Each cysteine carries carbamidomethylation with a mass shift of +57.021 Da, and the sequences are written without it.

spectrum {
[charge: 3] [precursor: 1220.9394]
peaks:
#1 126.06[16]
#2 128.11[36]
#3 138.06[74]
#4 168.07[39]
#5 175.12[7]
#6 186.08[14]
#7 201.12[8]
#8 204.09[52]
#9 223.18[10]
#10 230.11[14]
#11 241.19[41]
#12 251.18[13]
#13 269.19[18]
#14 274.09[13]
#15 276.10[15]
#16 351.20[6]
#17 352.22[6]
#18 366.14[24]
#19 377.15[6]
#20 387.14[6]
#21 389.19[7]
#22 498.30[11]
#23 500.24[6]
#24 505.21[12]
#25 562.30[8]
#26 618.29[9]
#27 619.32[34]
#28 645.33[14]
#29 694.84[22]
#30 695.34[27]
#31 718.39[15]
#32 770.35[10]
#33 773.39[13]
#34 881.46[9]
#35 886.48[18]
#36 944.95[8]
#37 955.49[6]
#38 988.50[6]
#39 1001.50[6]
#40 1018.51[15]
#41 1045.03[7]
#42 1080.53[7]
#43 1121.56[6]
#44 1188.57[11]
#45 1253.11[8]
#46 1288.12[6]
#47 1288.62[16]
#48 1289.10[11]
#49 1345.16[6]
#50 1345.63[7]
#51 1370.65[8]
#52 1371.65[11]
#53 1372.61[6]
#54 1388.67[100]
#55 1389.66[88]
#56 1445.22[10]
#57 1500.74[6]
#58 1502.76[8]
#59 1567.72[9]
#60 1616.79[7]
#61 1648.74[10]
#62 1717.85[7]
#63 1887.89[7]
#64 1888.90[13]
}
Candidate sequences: {"(+42.01)-LITQM(+15.99)QLSLAESEASLGNTNIPASDHYVGPNGFK": "35%", "none of these": "65%"}
Fragment annotation: {"351.20": "y3", "562.30": "y5", "619.32": "y6", "718.39": "y7", "881.46": "y8", "1018.51": "y9", "1388.67": "y13", "694.84": "y13²⁺", "1887.89": "y18", "1288.12": "y25²⁺", "269.19": "b2", "498.30": "b4", "645.33": "b5", "773.39": "b6", "886.48": "b7", "1502.76": "b13", "1001.50": "y9-NH3", "1370.65": "y13-H2O", "1371.65": "y13-NH3", "251.18": "b2-H2O", "352.22": "b3-H2O", "955.49": "b8-H2O", "128.11": "a1", "241.19": "a2", "201.12": "int(LS)", "230.11": "int(TQ)", "276.10": "int(QM(+15.99))", "377.15": "int(TQM(+15.99))", "389.19": "int(M(+15.99)QL)", "505.21": "int(TQM(+15.99)Q)", "695.34": "y13²⁺ iso1", "1288.62": "y25²⁺ iso1", "1888.90": "y18 iso1"}

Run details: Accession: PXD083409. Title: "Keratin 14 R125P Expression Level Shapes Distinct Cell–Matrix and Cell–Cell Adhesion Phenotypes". The specimen is from Homo sapiens. The proteins underwent trypsin digestion. Mass spectrometer: Q Exactive HF.